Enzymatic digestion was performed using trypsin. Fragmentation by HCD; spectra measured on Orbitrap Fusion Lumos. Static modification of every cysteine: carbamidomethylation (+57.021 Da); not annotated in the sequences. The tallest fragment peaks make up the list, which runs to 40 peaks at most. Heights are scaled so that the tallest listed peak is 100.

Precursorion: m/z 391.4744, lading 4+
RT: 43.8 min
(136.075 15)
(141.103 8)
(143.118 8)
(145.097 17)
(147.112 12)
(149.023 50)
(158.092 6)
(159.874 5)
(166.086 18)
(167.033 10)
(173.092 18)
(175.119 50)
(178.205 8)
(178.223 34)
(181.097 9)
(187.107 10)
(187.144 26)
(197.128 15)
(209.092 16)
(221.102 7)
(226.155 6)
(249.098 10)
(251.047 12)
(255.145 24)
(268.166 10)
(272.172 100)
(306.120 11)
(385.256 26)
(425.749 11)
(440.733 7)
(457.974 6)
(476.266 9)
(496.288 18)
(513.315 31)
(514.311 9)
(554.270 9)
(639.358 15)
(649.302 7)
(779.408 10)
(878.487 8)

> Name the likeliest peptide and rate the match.
ATLSK(gg)HQAVQLPR 0.99

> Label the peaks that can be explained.
* 145.097 = a2
* 158.092 = y1-NH3
* 173.092 = b2
* 175.119 = y1
* 255.145 = y2-NH3
* 268.166 = b3-H2O
* 272.172 = y2
* 385.256 = y3
* 440.733 = b7²⁺
* 496.288 = y4-NH3
* 513.315 = y4
* 639.358 = y10²⁺

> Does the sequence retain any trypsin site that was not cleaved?
Count: 0.

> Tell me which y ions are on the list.
y1, y2, y3, y4 and y10.

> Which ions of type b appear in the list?
b2 and b7.

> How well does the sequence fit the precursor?
theoretical_mz=391.4745; error=-0.2 ppm.